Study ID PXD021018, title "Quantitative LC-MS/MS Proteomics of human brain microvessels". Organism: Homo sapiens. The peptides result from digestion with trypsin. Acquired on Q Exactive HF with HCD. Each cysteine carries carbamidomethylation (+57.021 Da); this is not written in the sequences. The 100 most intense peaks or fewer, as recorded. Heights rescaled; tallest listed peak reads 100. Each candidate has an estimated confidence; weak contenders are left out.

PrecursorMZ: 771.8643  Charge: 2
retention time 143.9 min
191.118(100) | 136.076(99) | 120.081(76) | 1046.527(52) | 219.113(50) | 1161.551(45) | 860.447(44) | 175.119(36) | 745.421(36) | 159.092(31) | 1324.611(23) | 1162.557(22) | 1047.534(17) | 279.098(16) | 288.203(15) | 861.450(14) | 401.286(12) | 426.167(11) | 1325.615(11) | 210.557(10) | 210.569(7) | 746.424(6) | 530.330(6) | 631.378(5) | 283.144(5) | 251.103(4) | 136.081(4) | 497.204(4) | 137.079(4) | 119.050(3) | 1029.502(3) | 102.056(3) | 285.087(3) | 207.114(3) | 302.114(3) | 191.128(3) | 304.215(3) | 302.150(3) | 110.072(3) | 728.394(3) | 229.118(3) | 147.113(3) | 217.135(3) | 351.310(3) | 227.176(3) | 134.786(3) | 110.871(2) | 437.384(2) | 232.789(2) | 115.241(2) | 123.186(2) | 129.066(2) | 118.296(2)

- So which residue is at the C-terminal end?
  Arginine, symbol R.

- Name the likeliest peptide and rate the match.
  AFYDWDNTELIR [near certain]

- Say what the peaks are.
  102.06 (imm E), 120.08 (imm F), 136.08 (imm Y), 137.08 (imm Y isotope), 159.09 (imm W), 175.12 (y1+), 191.12 (a2+), 219.11 (b2+), 227.18 (int. LI), 251.10 (int. YD-CO), 279.10 (int. YD), 288.20 (y2+), 302.11 (int. DW), 401.29 (y3+), 426.17 (int. FYD), 497.20 (b4+), 530.33 (y4+), 631.38 (y5+), 728.39 (y6-NH3+), 745.42 (y6+), 746.42 (y6+ isotope), 860.45 (y7+), 861.45 (y7+ isotope), 1029.50 (y8-NH3+), 1046.53 (y8+), 1047.53 (y8+ isotope), 1161.55 (y9+), 1162.56 (y9+ isotope), 1324.61 (y10+), 1325.62 (y10+ isotope)